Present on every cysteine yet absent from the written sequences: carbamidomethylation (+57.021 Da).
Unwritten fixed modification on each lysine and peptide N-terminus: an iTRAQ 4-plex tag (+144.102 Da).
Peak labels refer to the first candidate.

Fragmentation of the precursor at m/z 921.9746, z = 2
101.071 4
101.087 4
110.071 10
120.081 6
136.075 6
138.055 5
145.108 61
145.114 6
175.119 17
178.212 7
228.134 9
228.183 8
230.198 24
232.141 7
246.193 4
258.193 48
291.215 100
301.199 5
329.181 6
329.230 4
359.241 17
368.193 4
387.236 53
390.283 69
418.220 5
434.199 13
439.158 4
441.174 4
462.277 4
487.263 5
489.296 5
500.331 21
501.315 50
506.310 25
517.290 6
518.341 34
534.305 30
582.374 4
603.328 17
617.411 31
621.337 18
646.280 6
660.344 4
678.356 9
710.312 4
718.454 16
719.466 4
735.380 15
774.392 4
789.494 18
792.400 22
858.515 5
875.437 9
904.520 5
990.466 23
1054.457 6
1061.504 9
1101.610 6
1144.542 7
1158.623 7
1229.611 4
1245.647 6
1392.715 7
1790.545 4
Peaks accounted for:
291.215  y1+ +K
390.283  y2+ +V
518.341  y3+ +Q
617.411  y4+ +V
718.454  y5+ +T
789.494  y6+ +A
904.520  y7+ +D
258.193  b1+ +L
387.236  b2+ +E
534.305  b3+ +F
621.337  b4+ +S
678.356  b5+ +G
735.380  b6+ +G
792.400  b7+ +G
1054.457  b9+ +M[Oxidation]D
500.331  y3-H2O+
501.315  y3-NH3+
1158.623  y11-CH4SO+
1245.647  y12-CH4SO+
1392.715  y13-CH4SO+
603.328  b4-H2O+
660.344  b5-H2O+
774.392  b7-H2O+
875.437  b8-CH4SO+
990.466  b9-CH4SO+
1061.504  b10-CH4SO+
230.198  a1+
359.241  a2+
506.310  a3+
228.134  internal VQ
329.181  internal TVQ
101.071  Imm-Q
120.081  Imm-F
145.108  tag ion
Peptide call: LEFSGGGM[Oxidation]DATVQVK
Posterior probability: 99%
Competing matches: nothing close
Theoretical neutral mass: 1841.9437 Da
Matched intensity: 82%
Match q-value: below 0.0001

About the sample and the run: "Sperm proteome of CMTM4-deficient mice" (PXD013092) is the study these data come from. The sample under study is from Mus musculus. Sample conditions: material: sperm; itraq mix: Cmtm4 knockout and wild type. Digestion protease: trypsin. The mass spectrometer was Q Exactive.